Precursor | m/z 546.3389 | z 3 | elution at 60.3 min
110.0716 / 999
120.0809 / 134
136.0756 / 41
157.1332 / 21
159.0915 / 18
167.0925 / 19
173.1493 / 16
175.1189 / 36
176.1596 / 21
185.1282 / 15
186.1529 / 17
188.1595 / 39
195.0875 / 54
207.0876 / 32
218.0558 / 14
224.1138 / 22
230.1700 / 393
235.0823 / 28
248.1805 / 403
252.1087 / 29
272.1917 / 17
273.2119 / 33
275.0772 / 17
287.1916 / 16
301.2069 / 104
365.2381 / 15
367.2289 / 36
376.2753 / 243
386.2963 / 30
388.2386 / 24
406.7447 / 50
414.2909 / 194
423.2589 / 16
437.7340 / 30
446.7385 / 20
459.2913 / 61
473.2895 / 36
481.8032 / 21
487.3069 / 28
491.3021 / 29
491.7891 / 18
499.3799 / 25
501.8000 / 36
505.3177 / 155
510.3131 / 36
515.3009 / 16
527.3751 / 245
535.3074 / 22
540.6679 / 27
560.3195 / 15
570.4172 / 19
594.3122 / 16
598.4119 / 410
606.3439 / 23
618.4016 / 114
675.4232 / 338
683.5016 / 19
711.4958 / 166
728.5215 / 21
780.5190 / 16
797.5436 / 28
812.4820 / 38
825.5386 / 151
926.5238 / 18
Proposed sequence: (tmt)-ALLALNHGLEK(tmt) (secure)
Theoretical neutral mass: 1636.0078 Da
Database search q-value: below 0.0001
Source protein: Stromal interaction molecule 1 (STIM1, A0A9L0SE23)
Position in protein: 719-729
Protein's organism: Equus caballus
Residues the ladder does not order: none
Labelled peaks: 110.07: imm H; 157.13: internal-LA-CO; 167.09: internal-HG-CO; 185.13: internal-LA; 195.09: internal-HG; 224.11: internal-NH-CO; 230.17: intact tag; 252.11: internal-NH; 273.21: a(1); 301.21: b(1); 376.28: y(1); 386.30: a(2); 406.74: y(5)++; 414.29: b(2); 473.29: b(7)-NH3++; 481.80: b(7)++; 487.31: y(2)-H2O; 499.38: a(3); 501.80: b(8)-NH3++; 505.32: y(2); 510.31: b(8)++; 527.38: b(3); 540.67: precursor-NH3+++; 570.42: a(4); 598.41: b(4); 618.40: y(3); 675.42: y(4); 683.50: a(5); 711.50: b(5); 797.54: a(6); 812.48: y(5); 825.54: b(6); 926.52: y(6)

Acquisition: Organism: Equus caballus. Sample conditions: strain: Warmblood; material: gluteus medius muscle; mixed groups: myofibrillar myopathy and control horses in one TMT10 set; extract: RIPA buffer protein extract, tryptic peptides. The digest was prepared with trypsin. The instrument used was Q Exactive HF.